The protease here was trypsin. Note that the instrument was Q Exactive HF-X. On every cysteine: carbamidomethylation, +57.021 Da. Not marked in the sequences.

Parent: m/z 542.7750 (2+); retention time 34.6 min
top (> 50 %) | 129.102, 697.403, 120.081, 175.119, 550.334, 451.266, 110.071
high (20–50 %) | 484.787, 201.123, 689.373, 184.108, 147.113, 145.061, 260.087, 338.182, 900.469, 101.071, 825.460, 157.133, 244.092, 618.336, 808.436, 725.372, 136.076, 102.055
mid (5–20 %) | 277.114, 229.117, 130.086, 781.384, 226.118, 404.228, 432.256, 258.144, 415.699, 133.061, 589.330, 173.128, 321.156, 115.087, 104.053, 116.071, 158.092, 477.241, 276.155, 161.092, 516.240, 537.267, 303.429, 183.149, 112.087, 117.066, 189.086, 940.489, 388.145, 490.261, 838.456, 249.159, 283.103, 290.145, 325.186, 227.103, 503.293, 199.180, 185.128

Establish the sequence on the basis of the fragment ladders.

The neutral mass is 1083.535 Da for the 2+ precursor at m/z 542.7750.

With water plus a proton (19.018) as the starting point, the y ladder from the C-terminus reads:
y1 175.119: +156.101 = R
y2 338.182: +163.063 = Y
y3 451.266: +113.084 = L/I
y4 550.334: +99.068 = V
y5 697.403: +147.069 = F
y6 825.460: +128.057 = Q
y7 940.489: +115.029 = a mass that would fit D
Delta mass, final y ion to intact peptide (MH+): 144.05 = a gap (could be G + S, in either order)

b-ion ladder, read starting at the N-terminus, from a single proton (1.007):
b2 145.061: +144.054 = a gap (could be G + S, in either order)
b3 260.087: +115.026 = a mass that would fit D
b4 388.145: +128.058 = Q

Putting the steps together: <144.054><115.026>QFVLYR. This is not a full sequence. Leu and Ile weigh the same, so both are written L.

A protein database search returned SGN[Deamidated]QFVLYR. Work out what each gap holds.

SG accounts for the 144.054 gap (calc. 144.053).
N[Deamidated] accounts for the 115.026 gap (calc. 115.027).
Its calculated mass is 1083.535 Da, and the precursor gives 1083.535.

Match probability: 99%
Marked peaks:
175.12  y1 +R
338.18  y2 +Y
451.27  y3 +L
550.33  y4 +V
697.40  y5 +F
825.46  y6 +Q
940.49  y7 +N[Deamidated]
145.06  b2 +SG
260.09  b3 +N[Deamidated]
388.15  b4 +Q
158.09  y1-NH3
321.16  y2-NH3
808.44  y6-NH3
117.07  a2
101.07  immonium Q
112.09  immonium R-NH3
120.08  immonium F
136.08  immonium Y